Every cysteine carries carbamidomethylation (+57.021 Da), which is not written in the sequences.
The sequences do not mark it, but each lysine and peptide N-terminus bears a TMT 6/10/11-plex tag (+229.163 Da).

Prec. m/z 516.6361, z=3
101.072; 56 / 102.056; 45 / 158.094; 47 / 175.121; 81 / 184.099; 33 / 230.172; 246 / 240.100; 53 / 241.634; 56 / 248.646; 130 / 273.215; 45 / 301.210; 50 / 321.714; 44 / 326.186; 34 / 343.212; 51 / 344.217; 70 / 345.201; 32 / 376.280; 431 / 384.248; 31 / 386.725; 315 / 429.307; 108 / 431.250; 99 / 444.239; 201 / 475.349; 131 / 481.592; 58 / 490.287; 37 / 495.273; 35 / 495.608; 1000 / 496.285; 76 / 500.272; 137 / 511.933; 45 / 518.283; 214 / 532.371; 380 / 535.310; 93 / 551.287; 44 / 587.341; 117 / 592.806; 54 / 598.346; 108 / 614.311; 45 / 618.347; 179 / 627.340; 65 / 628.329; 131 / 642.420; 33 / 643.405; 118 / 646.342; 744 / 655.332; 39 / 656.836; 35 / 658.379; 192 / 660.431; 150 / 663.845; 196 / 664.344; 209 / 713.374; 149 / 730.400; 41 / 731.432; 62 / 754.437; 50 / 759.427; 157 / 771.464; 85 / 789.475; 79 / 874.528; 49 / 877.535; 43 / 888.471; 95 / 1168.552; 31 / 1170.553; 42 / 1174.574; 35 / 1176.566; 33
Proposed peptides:
* NSSQIEQGVK [0.99]
Mods: only the fixed ones
Precursor mass error: +9.3 ppm
Intensity explained: 51%
Backbone bonds with an ion: 9 of 9
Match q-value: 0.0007
From protein: DEAD/DEAH box helicase domain protein (Dhaf_0631, B8FV51)
Residues: 72-81
Organism: Desulfitobacterium hafniense
Precursor neutral mass: 1546.886 Da
Fragment assignments:
101.072 → imm Q
102.056 → imm E
230.172 → tag ion
344.217 → b1
376.280 → y1
386.725 → y5-17^2
431.250 → b2
475.349 → y2
490.287 → a3
500.272 → b3-18
518.283 → b3
532.371 → y3
618.347 → a4
628.329 → b4-18
642.420 → y4-18
643.405 → y4-17
646.342 → b4
660.431 → y4
731.432 → a5
759.427 → b5
771.464 → y5-18
789.475 → y5
888.471 → b6

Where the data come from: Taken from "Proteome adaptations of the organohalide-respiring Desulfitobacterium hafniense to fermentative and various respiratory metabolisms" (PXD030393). Organism: Desulfitobacterium hafniense DCB-2. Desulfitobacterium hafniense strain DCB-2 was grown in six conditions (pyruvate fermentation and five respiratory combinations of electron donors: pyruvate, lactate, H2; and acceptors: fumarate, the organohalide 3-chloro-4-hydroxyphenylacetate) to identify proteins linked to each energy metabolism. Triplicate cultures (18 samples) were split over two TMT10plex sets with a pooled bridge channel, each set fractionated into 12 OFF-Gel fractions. Conditions of this sample: strain: DCB-2; material: cells; extract: OFF-Gel peptide fraction; fraction: 07. Peptides were produced with trypsin as the protease. Fragment spectra were generated by HCD and measured on Orbitrap Fusion Lumos.